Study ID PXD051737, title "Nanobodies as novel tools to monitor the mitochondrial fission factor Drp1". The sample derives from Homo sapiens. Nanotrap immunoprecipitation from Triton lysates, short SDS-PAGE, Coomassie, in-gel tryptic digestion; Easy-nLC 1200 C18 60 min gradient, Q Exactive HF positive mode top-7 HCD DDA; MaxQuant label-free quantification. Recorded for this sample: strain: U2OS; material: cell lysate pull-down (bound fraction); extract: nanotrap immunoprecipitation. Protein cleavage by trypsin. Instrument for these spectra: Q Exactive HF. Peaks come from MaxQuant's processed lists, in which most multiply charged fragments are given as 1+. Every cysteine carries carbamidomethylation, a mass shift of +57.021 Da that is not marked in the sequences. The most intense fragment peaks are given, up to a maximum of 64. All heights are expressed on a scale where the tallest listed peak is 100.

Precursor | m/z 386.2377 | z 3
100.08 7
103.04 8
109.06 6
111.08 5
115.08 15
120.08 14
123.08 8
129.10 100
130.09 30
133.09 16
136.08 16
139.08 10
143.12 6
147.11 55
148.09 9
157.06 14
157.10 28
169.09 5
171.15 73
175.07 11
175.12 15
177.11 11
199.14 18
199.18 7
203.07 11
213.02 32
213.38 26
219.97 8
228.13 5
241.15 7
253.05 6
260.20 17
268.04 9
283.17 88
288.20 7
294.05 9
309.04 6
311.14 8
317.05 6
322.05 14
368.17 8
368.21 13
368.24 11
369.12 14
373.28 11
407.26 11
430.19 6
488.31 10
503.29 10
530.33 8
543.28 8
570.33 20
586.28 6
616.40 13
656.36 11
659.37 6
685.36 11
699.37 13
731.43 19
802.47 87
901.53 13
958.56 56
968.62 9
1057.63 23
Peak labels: y1-H2O at 129.10 | y7 at 802.47 | a2 at 171.15 | y9 at 958.56 | y1 at 147.11 | y1-NH3 at 130.09 | y10 at 1057.63 | y6 at 731.43 | b2 at 199.14 | y2 at 260.20 | y5 at 616.40 | y8 at 901.53 | y3 at 373.28 | y4 at 488.31 | int(ADKD) at 430.19 | int(GVA) at 228.13
Best match: VVGVADKDLLK
Probability: 99%
Mods: none
Calculated monoisotopic mass: 1155.6863 Da
Precursor mass error: +4.3 ppm
Matched intensity: 47%
Bonds covered: 10 of 10
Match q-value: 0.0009
Species: Homo sapiens
Measured neutral mass: 1155.691 Da
Termini: one end was not made by the enzyme
Order not shown by the fragments: none